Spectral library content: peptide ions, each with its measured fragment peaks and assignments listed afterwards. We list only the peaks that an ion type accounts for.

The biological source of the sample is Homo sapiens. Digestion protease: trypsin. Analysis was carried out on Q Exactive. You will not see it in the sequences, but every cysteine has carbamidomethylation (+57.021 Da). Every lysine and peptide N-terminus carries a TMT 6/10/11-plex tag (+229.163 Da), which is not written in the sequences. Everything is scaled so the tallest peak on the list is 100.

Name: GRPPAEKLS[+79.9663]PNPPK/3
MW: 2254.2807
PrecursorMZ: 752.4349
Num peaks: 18
230.169 100 tag ion
376.275 46 y1
426.265 18 b2-NH3
443.291 25 b2
473.327 44 y2
570.379 80 y3
589.360 5 b7-NH3²⁺
597.873 6 b7²⁺
654.413 13 b8²⁺
684.423 10 y4
688.920 47 b9-H3PO4²⁺
719.772 50 precursor-H3PO4³⁺
781.474 8 y5
794.468 25 b11-H3PO4²⁺
809.482 7 y11-H3PO4²⁺
837.477 8 b6
858.017 7 y12-H3PO4²⁺
1587.932 5 b11-H3PO4
Match confidence: 99%

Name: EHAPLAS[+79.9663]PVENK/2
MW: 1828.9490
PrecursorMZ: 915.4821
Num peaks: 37
110.071 16 immonium H
141.102 6 int(AP-CO)
169.097 14 int(AP)
181.108 5 int(HA-CO)
183.149 2 int(PL-CO)
209.103 8 int(HA)
211.144 3 int(PL)
230.170 100 tag ion
282.180 3 int(APL)
331.217 22 a1
359.212 53 b1
376.275 27 y1
468.276 29 a2
490.318 24 y2
496.270 79 b2
539.313 27 a3
549.299 5 b3-H2O
567.308 64 b3
583.341 3 y9-H3PO4²⁺
601.349 6 y3-H2O
619.360 21 y3
664.360 5 b4
718.429 4 y4
749.449 4 a5
777.446 13 b5
797.471 4 y5-H2O
798.456 3 y5-NH3
815.479 39 y5
820.484 3 a6
848.479 7 b6
866.490 21 precursor-H3PO4²⁺
884.501 10 y6-H3PO4
917.503 13 b7-H3PO4
955.538 17 y7-H3PO4
1068.624 4 y8-H3PO4
1165.676 40 y9-H3PO4
1236.713 7 y10-H3PO4
Match confidence: 99%

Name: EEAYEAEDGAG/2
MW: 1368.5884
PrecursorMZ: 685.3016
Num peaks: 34
136.075 52 immonium Y
145.060 3 int(DG-CO)
147.076 7 y2
173.055 17 int(DG)
173.092 11 int(EA-CO)
183.076 7 int(EA-H2O)
201.087 14 int(EA)
227.066 17 int(ED-H2O)
230.170 18 tag ion
244.093 4 int(DGA)
245.076 6 int(ED)
284.086 7 int(EDG-H2O)
293.112 5 int(YE)
302.098 4 int(EDG)
316.113 4 int(AED)
331.217 8 a1
359.212 17 b1
364.149 2 int(EAY)
460.260 8 a2
488.254 43 b2
531.296 15 a3
541.281 3 b3-H2O
559.291 100 b3
694.358 21 a4
704.346 3 b4-H2O
722.354 81 b4
823.401 18 a5
833.390 2 b5-H2O
851.396 87 b5
894.443 2 a6
904.423 4 b6-H2O
922.432 23 b6
1051.475 3 b7
1166.504 3 b8
Match confidence: 99%

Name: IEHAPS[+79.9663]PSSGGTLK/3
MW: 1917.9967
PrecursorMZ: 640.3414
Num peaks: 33
110.071 44 immonium H
157.097 8 int(PS-CO)
167.081 50 int(PS-H2O)
169.097 2 int(AP)
185.092 5 int(PS)
230.170 100 tag ion
237.063 2 int(PS[+79.9663]-CO)
265.058 6 int(PS[+79.9663])
267.109 3 int(EH)
305.181 46 b3²⁺
315.259 17 a1
338.145 3 int(EHA)
340.700 10 b4²⁺
343.254 25 b1
376.275 57 y1
423.737 20 b6-H3PO4²⁺
444.301 12 a2
472.296 90 b2
489.359 26 y2
581.361 31 a3
590.406 12 y3
609.355 89 b3
647.428 17 y4
652.397 16 a4
680.392 51 b4
686.439 3 y5-H2O
704.450 31 y5
773.471 6 y6-H2O
791.481 31 y6
846.464 6 b6-H3PO4
860.500 5 y7-H2O
878.513 20 y7
975.563 10 y8
Match confidence: 99%

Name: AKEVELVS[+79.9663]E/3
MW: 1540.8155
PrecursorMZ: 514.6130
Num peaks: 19
148.060 4 y1
217.081 15 y2-H3PO4
230.170 17 tag ion
273.212 3 a1
301.207 2 b1
315.057 1 y2
316.149 10 y3-H3PO4
329.735 7 b2²⁺
394.256 54 b3²⁺
443.791 33 b4²⁺
487.308 1 int(KE)
508.312 100 b5²⁺
555.848 2 b6-H2O²⁺
564.854 11 b6²⁺
648.899 2 b8-H3PO4²⁺
787.508 2 b3
886.575 2 b4
987.617 2 a5
1015.613 4 b5
Match confidence: 99%

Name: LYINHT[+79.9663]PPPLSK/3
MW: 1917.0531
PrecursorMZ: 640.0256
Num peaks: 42
110.071 67 immonium H
136.075 4 immonium Y
167.118 8 int(PP-CO)
183.149 14 int(PL-CO)
195.112 7 int(PP)
211.144 6 int(PL)
230.170 70 tag ion
252.108 4 int(NH)
308.196 2 int(PPL)
315.259 13 a1
328.220 3 y4-H2O²⁺
337.225 22 y4²⁺
343.253 46 b1
376.275 31 y1
385.751 43 y5²⁺
395.227 3 int(PPLS)
426.749 3 b5-H2O²⁺
427.243 8 b5-NH3²⁺
434.279 5 y6²⁺
435.755 5 b5²⁺
445.296 3 y2-H2O
463.306 58 y2
477.273 17 b6-H3PO4²⁺
478.322 10 a2
506.317 63 b2
525.801 6 b7-H3PO4²⁺
544.327 3 y8-H3PO4²⁺
576.390 27 y3
591.405 10 a3
607.367 3 precursor-H3PO4³⁺
619.400 37 b3
655.433 3 y4-H2O
673.443 100 y4
705.448 14 a4
715.438 2 b4-H2O
733.443 66 b4
752.484 3 y5-H2O
770.495 63 y5
842.506 7 a5
867.548 15 y6
870.504 5 b5
953.538 13 b6-H3PO4
Match confidence: 99%